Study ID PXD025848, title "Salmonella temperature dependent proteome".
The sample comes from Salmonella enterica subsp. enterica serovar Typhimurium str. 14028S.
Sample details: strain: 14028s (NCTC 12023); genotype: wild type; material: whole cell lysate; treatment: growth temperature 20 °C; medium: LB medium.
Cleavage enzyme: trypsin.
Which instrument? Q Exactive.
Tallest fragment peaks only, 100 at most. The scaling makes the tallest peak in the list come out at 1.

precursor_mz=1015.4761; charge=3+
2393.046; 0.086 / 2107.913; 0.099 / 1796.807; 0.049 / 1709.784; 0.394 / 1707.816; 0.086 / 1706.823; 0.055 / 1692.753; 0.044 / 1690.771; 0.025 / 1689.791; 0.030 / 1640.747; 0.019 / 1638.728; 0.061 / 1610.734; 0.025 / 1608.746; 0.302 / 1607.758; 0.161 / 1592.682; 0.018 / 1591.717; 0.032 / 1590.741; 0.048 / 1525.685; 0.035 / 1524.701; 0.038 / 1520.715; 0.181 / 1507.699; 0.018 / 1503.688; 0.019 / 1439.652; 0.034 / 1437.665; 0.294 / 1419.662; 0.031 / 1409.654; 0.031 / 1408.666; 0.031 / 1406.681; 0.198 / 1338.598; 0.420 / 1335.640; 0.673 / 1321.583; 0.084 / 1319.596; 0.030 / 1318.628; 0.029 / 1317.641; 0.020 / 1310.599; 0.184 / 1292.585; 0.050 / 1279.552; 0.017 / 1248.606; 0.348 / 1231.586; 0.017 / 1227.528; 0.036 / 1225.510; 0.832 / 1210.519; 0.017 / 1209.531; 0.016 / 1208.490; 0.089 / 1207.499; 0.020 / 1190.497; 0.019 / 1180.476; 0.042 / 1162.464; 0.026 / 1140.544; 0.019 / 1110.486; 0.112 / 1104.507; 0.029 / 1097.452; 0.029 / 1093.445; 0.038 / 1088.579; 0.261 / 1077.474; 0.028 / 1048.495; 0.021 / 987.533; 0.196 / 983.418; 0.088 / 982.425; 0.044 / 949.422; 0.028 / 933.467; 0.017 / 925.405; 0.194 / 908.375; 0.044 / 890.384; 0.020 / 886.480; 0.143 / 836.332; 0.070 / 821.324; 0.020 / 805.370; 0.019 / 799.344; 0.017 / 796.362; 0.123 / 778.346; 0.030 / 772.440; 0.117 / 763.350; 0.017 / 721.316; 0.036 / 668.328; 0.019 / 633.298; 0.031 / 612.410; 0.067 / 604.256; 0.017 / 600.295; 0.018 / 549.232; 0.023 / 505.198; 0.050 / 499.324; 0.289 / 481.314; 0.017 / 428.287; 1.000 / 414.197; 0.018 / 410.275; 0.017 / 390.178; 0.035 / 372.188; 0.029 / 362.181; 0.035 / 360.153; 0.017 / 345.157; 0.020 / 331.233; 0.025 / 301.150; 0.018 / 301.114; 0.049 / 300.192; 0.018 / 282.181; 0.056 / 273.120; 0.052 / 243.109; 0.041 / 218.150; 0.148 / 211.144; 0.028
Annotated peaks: 211.14 -> internal PL | 218.15 -> y2 | 243.11 -> b3 | 273.12 -> internal SNA | 282.18 -> internal LAP | 300.19 -> internal IVS | 301.11 -> internal GQD | 301.15 -> internal VSN | 331.23 -> y3 | 345.16 -> internal C[Carbamidomethyl]LA | 360.15 -> internal SNAS | 362.18 -> a4 | 372.19 -> internal VSNA | 390.18 -> b4 | 410.28 -> y4-H2O | 414.20 -> internal GQDI | 428.29 -> y4 | 499.32 -> y5 | 505.20 -> b5 | 604.26 -> b11-H2O^2 | 612.41 -> y6 | 633.30 -> b6 | 668.33 -> y12^2 | 772.44 -> y7 | 778.35 -> b7-H2O | 796.36 -> b7 | 886.48 -> y8 | 890.38 -> b17-NH3^2 | 908.38 -> b8-NH3 | 925.41 -> b8 | 982.43 -> b9 | 987.53 -> y9 | 1088.58 -> y10 | 1093.45 -> b10-NH3 | 1110.49 -> b10 | 1207.50 -> b11-H2O | 1208.49 -> b11-NH3 | 1225.51 -> b11 | 1231.59 -> y11-NH3 | 1248.61 -> y11 | 1310.60 -> a12 | 1317.64 -> y12-H2O | 1318.63 -> y12-NH3 | 1319.60 -> y24-NH3^2 | 1321.58 -> b12-NH3 | 1335.64 -> y12 | 1338.60 -> b12 | 1406.68 -> y13 | 1419.66 -> b13-H2O | 1437.67 -> b13 | 1503.69 -> y14-NH3 | 1520.72 -> y14 | 1524.70 -> b14 | 1590.74 -> y15-NH3 | 1607.76 -> y15 | 1638.73 -> b15 | 1689.79 -> y16-NH3 | 1692.75 -> b16-NH3 | 1706.82 -> y16 | 1707.82 -> y16 M+1 | 1709.78 -> b16 | 1796.81 -> b17
Peptide: GANFDKYEGQDIVSNASC[Carbamidomethyl]TTNC[Carbamidomethyl]LAPLAK
Probability correct: 99%
Alternative assignments: none
Modified residues: carbamidomethylation on C18 and carbamidomethylation on C22
Calculated mass: 3043.4015 Da
Bond coverage: 24 of 27
Measured neutral mass: 3043.406 Da
Order not fixed by the main ion series: G1-N3, A27-K28